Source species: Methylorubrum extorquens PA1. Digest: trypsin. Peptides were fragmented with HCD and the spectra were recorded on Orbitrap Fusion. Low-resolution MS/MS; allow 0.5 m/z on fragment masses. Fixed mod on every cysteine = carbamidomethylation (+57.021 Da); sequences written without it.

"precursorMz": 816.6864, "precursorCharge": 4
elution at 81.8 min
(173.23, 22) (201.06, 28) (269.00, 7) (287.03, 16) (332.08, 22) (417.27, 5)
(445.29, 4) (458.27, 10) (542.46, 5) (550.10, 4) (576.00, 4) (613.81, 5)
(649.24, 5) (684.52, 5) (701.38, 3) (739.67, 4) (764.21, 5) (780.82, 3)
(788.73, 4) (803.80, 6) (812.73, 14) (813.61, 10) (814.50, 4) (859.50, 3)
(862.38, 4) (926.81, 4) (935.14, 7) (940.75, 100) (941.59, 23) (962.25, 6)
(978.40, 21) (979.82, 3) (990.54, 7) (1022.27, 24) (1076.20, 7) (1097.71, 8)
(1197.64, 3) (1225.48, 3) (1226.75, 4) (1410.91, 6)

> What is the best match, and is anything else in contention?
TVMIPEENAKDIAEVPDSVKNGLEIIPVSR 99%

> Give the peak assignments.
173.23 -> a2, 201.06 -> b2, 332.08 -> b3, 445.29 -> b4, 458.27 -> y4, 542.46 -> b5, 684.52 -> y6, 764.21 -> y14(2+), 862.38 -> y16(2+), 940.75 -> y26(3+), 978.40 -> y27(3+), 1022.27 -> y28(3+), 1076.20 -> y20(2+), 1097.71 -> y10

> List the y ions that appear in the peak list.
y4, y6, y10, y14, y16, y20, y26, y27 and y28.

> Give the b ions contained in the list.
b2, b3, b4 and b5.